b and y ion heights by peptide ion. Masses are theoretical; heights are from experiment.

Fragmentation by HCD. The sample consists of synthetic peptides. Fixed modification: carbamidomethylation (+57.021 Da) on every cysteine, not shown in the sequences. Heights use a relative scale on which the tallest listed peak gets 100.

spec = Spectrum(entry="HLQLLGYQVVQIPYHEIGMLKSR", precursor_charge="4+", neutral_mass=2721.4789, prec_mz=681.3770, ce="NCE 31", peaks=[(175.1190, 8, "y(1)"), (251.1503, 7, "b(2)"), (262.1510, 4, "y(2)"), (303.1921, 3, "b(5)++"), (331.7029, 5, "b(6)++"), (379.2088, 7, "b(3)"), (390.2459, 4, "y(3)"), (413.2345, 13, "b(7)++"), (444.2361, 4, "y(11)+++"), (477.2638, 5, "b(8)++"), (492.2929, 21, "b(4)"), (503.3300, 3, "y(4)"), (526.7980, 10, "b(9)++"), (535.7924, 21, "y(9)++"), (605.3770, 21, "b(5)"), (617.3240, 9, "y(10)++"), (662.3984, 57, "b(6)"), (665.8505, 100, "y(11)++"), (691.3920, 14, "y(6)"), (722.3925, 31, "y(12)++"), (778.4207, 25, "b(20)+++"), (786.4218, 25, "y(13)++"), (804.4760, 16, "y(7)"), (825.4617, 21, "b(7)"), (835.9560, 50, "y(14)++"), (885.4902, 23, "y(15)++"), (933.5186, 13, "y(8)"), (949.5195, 4, "y(16)++"), (953.5203, 35, "b(8)"), (1052.5887, 19, "b(9)"), (1070.5775, 8, "y(9)"), (1151.6571, 4, "b(10)"), (1233.6409, 5, "y(10)"), (1330.6936, 30, "y(11)")])

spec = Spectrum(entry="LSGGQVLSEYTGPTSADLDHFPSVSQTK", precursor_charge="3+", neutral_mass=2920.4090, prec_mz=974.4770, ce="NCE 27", peaks=[(147.1128, 1, "y(1)"), (201.1234, 5, "b(2)"), (248.1605, 5, "y(2)"), (315.1663, 2, "b(4)"), (443.2249, 12, "b(5)"), (463.2511, 10, "y(4)"), (515.7695, 5, "y(9)++"), (542.2933, 29, "b(6)"), (629.8250, 2, "y(11)++"), (655.3774, 14, "b(7)"), (687.3384, 1, "y(12)++"), (742.4094, 2, "b(8)"), (746.4043, 32, "y(7)"), (766.3730, 4, "y(14)++"), (865.4232, 18, "y(16)++"), (871.4520, 5, "b(9)"), (893.4727, 10, "y(8)"), (893.9340, 40, "y(17)++"), (944.4578, 40, "y(18)++"), (1025.9895, 46, "y(19)++"), (1030.5316, 10, "y(9)"), (1034.5153, 4, "b(10)"), (1088.5133, 2, "b(21)++"), (1090.5107, 25, "y(20)++"), (1134.0267, 100, "y(21)++"), (1145.5586, 6, "y(10)"), (1190.5688, 81, "y(22)++"), (1240.1030, 26, "y(23)++"), (1258.6426, 5, "y(11)"), (1361.1538, 1, "y(26)++"), (1373.6696, 5, "y(12)"), (1444.7067, 1, "y(13)"), (1531.7388, 1, "y(14)")])

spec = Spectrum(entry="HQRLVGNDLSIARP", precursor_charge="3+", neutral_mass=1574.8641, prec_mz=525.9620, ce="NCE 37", peaks=[(116.0706, 25, "y(1)"), (211.6166, 16, "b(3)++"), (266.1248, 8, "b(2)"), (268.1586, 10, "b(4)++"), (272.1717, 7, "y(2)"), (317.6928, 18, "b(5)++"), (343.2088, 26, "y(3)"), (346.2036, 8, "b(6)++"), (403.2250, 16, "b(7)++"), (456.2929, 22, "y(4)"), (460.7385, 84, "b(8)++"), (517.2805, 7, "b(9)++"), (535.3099, 6, "b(4)"), (543.3250, 100, "y(5)"), (634.3784, 6, "b(5)"), (655.8806, 10, "y(12)++"), (656.4090, 38, "y(6)"), (691.3998, 7, "b(6)"), (719.9099, 28, "y(13)++"), (771.4359, 9, "y(7)"), (805.4427, 9, "b(7)"), (920.4697, 25, "b(8)"), (942.5003, 11, "y(9)")])

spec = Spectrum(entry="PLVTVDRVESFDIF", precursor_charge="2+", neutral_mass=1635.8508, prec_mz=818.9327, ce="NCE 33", peaks=[(166.0863, 15, "y(1)"), (211.1441, 100, "b(2)"), (279.1703, 12, "y(2)"), (310.2125, 29, "b(3)"), (411.2602, 8, "b(4)"), (505.2875, 6, "b(9)++"), (510.3286, 2, "b(5)"), (548.8035, 7, "b(10)++"), (622.3377, 1, "b(11)++"), (625.3555, 2, "b(6)"), (679.8512, 49, "b(12)++"), (781.4567, 5, "b(7)"), (880.5251, 5, "b(8)"), (1009.5677, 14, "b(9)"), (1012.5098, 5, "y(8)"), (1096.5997, 7, "b(10)"), (1127.5367, 7, "y(9)"), (1226.6052, 7, "y(10)"), (1243.6681, 5, "b(11)"), (1327.6528, 23, "y(11)"), (1358.6951, 61, "b(12)"), (1426.7213, 21, "y(12)"), (1471.7792, 3, "b(13)"), (1539.8053, 4, "y(13)")])